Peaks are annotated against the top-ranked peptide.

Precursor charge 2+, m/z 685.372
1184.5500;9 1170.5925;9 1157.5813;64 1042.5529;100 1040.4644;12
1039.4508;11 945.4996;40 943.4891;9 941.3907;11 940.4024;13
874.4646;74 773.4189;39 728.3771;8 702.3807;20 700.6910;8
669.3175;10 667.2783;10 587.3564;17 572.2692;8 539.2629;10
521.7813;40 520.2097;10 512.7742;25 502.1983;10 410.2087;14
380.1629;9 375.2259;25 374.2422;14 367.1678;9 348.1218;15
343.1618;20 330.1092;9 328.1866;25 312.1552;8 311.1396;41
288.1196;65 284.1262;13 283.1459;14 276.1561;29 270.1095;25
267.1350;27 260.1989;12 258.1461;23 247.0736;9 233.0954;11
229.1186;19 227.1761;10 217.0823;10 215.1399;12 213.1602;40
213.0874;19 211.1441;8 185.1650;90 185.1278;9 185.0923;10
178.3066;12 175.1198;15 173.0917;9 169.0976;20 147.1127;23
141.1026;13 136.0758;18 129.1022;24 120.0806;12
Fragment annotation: y1 (147.1127); y2 (260.1989); y3 (374.2422); y5 (587.3564); y6 (702.3807); y7 (773.4189); y8 (874.4646); y9 (945.4996); y10 (1042.5529); y10(2+) (521.7813); y11 (1157.5813); b2 (213.1602); b3 (328.1866); y1-H2O (129.1022); y10-H2O(2+) (512.7742); a2 (185.1650); PA-CO internal (141.1026); PA internal (169.0976); AT internal (173.0917); DP-CO internal (185.0923); DP internal (213.0874); ID internal (229.1186); TAD-H2O internal (270.1095); DPA internal (284.1262); TAD internal (288.1196)
Putative peptide: VIDPATADNVNLK
Match confidence: 0.99
Formula: C59H100N16O21; Share of listed intensity explained: 62%; Neutral mass: 1368.729 Da

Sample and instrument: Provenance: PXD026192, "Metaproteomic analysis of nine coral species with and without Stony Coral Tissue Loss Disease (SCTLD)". Recorded for this sample: organism: Diploria labyrinthiformis; material: coral nubbin (tissue with skeleton). Digest: trypsin. Note that the instrument was Orbitrap Fusion Lumos.